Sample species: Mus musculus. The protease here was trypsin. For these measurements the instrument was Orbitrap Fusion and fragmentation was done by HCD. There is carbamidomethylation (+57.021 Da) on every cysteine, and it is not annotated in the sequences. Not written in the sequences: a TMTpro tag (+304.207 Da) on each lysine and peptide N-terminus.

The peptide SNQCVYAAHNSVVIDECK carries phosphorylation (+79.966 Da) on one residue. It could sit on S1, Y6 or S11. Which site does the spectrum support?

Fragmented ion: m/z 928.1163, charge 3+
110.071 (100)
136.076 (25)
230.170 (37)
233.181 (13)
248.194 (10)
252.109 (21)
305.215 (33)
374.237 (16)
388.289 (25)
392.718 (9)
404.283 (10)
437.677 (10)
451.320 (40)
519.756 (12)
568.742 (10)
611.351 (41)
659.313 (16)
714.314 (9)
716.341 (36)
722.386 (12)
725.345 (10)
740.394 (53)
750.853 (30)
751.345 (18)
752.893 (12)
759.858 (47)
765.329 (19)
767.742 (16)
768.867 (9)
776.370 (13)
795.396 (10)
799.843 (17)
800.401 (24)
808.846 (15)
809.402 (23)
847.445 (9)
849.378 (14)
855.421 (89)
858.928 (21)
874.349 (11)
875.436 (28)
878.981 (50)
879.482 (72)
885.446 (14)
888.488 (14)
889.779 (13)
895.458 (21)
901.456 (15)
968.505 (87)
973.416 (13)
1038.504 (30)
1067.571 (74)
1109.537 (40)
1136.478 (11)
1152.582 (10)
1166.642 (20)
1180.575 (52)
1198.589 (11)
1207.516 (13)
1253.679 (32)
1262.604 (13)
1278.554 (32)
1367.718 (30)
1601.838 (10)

The answer is S1, corresponding to S[Phospho]NQCVYAAHNSVVIDECK. The evidence from b3 at 714.314, b4 at 874.349 and b5 at 973.416 fits S1 and not Y6. S1 fits y8 at 1253.679, b8 at 1278.554 and y9 at 1367.718; the alternative, S11, fails to.

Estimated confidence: 99%
Fragment annotation: y1 451.320, y2 611.351, y3 740.394, y4 855.421, y5 968.505, y6 1067.571, y7 1166.642, y8 1253.679, y9 1367.718, y10^2 752.893, b3 714.314, b4 874.349, b5 973.416, b6 1136.478, b7 1207.516, b8 1278.554, b10^2 765.329, b11^2 808.846, y3-H2O 722.386, b4-H3PO4 776.370, b5-H3PO4 875.436, b6-H3PO4 1038.504, b7-H3PO4 1109.537, b8-H3PO4 1180.575, b10-H3PO4^2 716.341, b11-H3PO4^2 759.858, b11-H2O^2 799.843, b12-H2O^2 849.378, b13-H3PO4^2 858.928, prec-H3PO4^3 895.458, internal HN 252.109, H immonium 110.071, Y immonium 136.076, tag ion 305.215